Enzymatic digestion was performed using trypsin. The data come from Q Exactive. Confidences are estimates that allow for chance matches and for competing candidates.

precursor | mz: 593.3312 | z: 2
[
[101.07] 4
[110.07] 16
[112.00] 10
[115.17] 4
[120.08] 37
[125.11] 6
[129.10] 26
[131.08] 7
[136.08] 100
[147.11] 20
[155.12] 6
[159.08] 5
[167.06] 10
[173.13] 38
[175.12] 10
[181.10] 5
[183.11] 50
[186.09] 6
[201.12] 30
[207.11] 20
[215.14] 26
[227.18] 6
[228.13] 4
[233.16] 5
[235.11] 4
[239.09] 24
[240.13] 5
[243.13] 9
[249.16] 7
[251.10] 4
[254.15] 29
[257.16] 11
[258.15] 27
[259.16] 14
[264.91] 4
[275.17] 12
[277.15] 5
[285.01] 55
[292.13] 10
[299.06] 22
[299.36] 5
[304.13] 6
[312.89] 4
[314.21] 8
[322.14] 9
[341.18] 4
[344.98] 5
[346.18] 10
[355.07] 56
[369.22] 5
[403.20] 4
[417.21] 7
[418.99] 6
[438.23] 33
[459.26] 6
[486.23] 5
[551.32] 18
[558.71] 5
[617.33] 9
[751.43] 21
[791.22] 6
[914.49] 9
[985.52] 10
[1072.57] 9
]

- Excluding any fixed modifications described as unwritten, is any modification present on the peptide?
  Negative.

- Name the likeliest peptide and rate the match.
  - LSAYSLLYQK (confidence 99%)

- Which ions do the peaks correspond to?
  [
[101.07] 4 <Q immonium>
[110.07] 16 <n/a>
[112.00] 10 <n/a>
[115.17] 4 <n/a>
[120.08] 37 <n/a>
[125.11] 6 <n/a>
[129.10] 26 <y1-H2O>
[131.08] 7 <internal SA-CO>
[136.08] 100 <Y immonium>
[147.11] 20 <y1>
[155.12] 6 <n/a>
[159.08] 5 <internal SA>
[167.06] 10 <n/a>
[173.13] 38 <a2>
[175.12] 10 <n/a>
[181.10] 5 <n/a>
[183.11] 50 <b2-H2O>
[186.09] 6 <n/a>
[201.12] 30 <b2>
[207.11] 20 <internal AY-CO>
[215.14] 26 <n/a>
[227.18] 6 <internal LL>
[228.13] 4 <n/a>
[233.16] 5 <n/a>
[235.11] 4 <internal AY>
[239.09] 24 <n/a>
[240.13] 5 <n/a>
[243.13] 9 <n/a>
[249.16] 7 <internal LY-CO>
[251.10] 4 <internal YS>
[254.15] 29 <b3-H2O>
[257.16] 11 <y2-H2O>
[258.15] 27 <y2-NH3>
[259.16] 14 <n/a>
[264.91] 4 <n/a>
[275.17] 12 <y2>
[277.15] 5 <internal LY>
[285.01] 55 <n/a>
[292.13] 10 <internal YQ>
[299.06] 22 <n/a>
[299.36] 5 <n/a>
[304.13] 6 <internal SAY-H2O>
[312.89] 4 <n/a>
[314.21] 8 <internal SLL>
[322.14] 9 <internal SAY>
[341.18] 4 <n/a>
[344.98] 5 <n/a>
[346.18] 10 <n/a>
[355.07] 56 <n/a>
[369.22] 5 <n/a>
[403.20] 4 <n/a>
[417.21] 7 <b4-H2O>
[418.99] 6 <n/a>
[438.23] 33 <y3>
[459.26] 6 <n/a>
[486.23] 5 <n/a>
[551.32] 18 <y4>
[558.71] 5 <n/a>
[617.33] 9 <b6-H2O>
[751.43] 21 <y6>
[791.22] 6 <n/a>
[914.49] 9 <y7>
[985.52] 10 <y8>
[1072.57] 9 <y9>
]

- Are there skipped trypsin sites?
  No site was missed.